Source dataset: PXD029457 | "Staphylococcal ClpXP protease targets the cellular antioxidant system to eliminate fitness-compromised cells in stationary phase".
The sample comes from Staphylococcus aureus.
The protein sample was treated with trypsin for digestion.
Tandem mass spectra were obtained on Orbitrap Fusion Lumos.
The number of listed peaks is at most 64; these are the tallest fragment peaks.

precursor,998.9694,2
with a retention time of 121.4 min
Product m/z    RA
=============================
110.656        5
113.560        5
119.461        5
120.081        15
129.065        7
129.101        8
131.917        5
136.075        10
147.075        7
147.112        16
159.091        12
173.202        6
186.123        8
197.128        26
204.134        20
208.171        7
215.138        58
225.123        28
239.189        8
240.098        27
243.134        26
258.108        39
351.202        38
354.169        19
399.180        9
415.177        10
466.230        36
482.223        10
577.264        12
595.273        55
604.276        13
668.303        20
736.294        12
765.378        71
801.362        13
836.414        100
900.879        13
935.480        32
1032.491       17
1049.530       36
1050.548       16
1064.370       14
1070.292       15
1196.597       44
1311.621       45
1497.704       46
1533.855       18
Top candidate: ELEQWDFNVAGIEDFGK
Est. probability: 99%
PTMs: none | Molecular formula: C91H129N21O30 | Calculated monoisotopic mass: 1995.9214 Da | Precursor error: +1.4 ppm | Intensity explained: 80% | Bond coverage: 13 of 16 | Organism: Staphylococcus aureus | Stretches of unproven order: E1-L2, E3-Q4, G11-I12
Labelled peaks: y1 = 147.112, y2 = 204.134, y3 = 351.202, y4 = 466.230, y5 = 595.273, y7 = 765.378, y8 = 836.414, y9 = 935.480, y10 = 1049.530, y11 = 1196.597, y12 = 1311.621, y13 = 1497.704, b2 = 243.134, y1-H2O = 129.101, y2-H2O = 186.123, y5-H2O = 577.264, y10-NH3 = 1032.491, b2-H2O = 225.123, b3-H2O = 354.169, b4-H2O = 482.223, b5-H2O = 668.303, a2 = 215.138, int AG = 129.065, int EQ-H2O = 240.098, int EQ = 258.108, imm. F = 120.081, imm. W = 159.091